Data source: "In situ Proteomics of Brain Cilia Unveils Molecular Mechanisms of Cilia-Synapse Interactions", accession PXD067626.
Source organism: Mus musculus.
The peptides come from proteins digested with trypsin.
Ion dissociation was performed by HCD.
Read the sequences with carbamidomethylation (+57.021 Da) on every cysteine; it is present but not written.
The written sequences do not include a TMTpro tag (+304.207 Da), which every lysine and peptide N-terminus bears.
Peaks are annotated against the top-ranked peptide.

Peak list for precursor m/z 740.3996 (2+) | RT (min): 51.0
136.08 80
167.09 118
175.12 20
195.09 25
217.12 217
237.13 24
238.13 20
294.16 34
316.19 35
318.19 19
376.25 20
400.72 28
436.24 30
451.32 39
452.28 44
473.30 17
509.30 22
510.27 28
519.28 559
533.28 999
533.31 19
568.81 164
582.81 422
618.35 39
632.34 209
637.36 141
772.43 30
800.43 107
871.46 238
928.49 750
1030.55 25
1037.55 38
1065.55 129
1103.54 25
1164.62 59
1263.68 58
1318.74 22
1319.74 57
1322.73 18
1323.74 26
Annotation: {"y2 +PT": 217.12, "y3 +V": 316.19, "b1 +F": 452.28, "b2 +G": 509.30, "b3 +Q": 637.36, "b4 +Y": 800.43, "b5 +A": 871.46, "b6 +G": 928.49, "b7 +H": 1065.55, "b7(2+)": 533.28, "b8 +V": 1164.62, "b8(2+)": 582.81, "b9 +V": 1263.68, "b9(2+)": 632.34, "a4": 772.43, "a7": 1037.55, "internal GH-28": 167.09, "internal GH": 195.09, "internal HV": 237.13, "internal GHV": 294.16, "imm(Y)": 136.08}
Peptide candidates:
#1 FGQYAGHVVPT (firm)
Modified residues: only the fixed ones; Elemental formula: C63[13C]7H103N15[15N]2O18; Mass error: +0.3 ppm; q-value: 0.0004; Organism: Mus musculus; Stretches of unproven order: P10-T11